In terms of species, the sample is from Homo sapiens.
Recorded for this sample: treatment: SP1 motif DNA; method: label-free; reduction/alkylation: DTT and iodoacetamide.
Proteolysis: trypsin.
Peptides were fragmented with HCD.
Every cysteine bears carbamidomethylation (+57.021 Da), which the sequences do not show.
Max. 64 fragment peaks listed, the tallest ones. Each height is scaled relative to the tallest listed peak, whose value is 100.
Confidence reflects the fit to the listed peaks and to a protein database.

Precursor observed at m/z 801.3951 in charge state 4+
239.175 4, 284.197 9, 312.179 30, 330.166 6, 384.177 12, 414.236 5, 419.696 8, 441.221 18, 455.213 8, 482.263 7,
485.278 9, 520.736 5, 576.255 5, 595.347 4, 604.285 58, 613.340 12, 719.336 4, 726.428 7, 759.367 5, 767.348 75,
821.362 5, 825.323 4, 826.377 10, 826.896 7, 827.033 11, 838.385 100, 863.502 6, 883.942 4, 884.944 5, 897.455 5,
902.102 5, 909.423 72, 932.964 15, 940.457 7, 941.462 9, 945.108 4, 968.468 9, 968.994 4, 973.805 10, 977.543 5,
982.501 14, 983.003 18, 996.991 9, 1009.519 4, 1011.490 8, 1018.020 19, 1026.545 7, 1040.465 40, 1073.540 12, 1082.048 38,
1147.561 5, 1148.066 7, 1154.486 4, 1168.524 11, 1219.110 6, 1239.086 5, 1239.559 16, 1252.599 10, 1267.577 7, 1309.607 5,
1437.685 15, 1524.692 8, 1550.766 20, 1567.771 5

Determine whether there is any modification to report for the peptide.
No reportable modification.

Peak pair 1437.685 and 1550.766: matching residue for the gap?
The spacing comes out at 113.081. That corresponds to leucine or isoleucine (L/I), residue mass 113.084.

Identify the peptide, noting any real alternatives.
GLLSELLHNCDGQLKGEVAQMAAYYEHR, secure, 99%

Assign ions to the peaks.
312.179: y2, 441.221: y3, 604.285: y4, 767.348: y5, 384.177: y5^2, 838.385: y6, 419.696: y6^2, 909.423: y7, 455.213: y7^2, 1040.465: y8, 520.736: y8^2, 1168.524: y9, 1239.559: y10, 1524.692: y13, 826.896: y14^2, 826.377: y21^3, 1011.490: y26^3, 284.197: b3, 863.502: b8, 977.543: b9, 1252.599: b11, 1437.685: b13, 1550.766: b14, 932.964: b17^2, 982.501: b18^2, 1018.020: b19^2, 1082.048: b20^2, 1147.561: b21^2, 821.362: y6-NH3, 576.255: y9-NH3^2, 482.263: b5-H2O, 595.347: b6-H2O, 1073.540: b20-NH3^2, 330.166: int LSE, 414.236: int KGEV, 983.003: b18^2 iso1, 1148.066: b21^2 iso1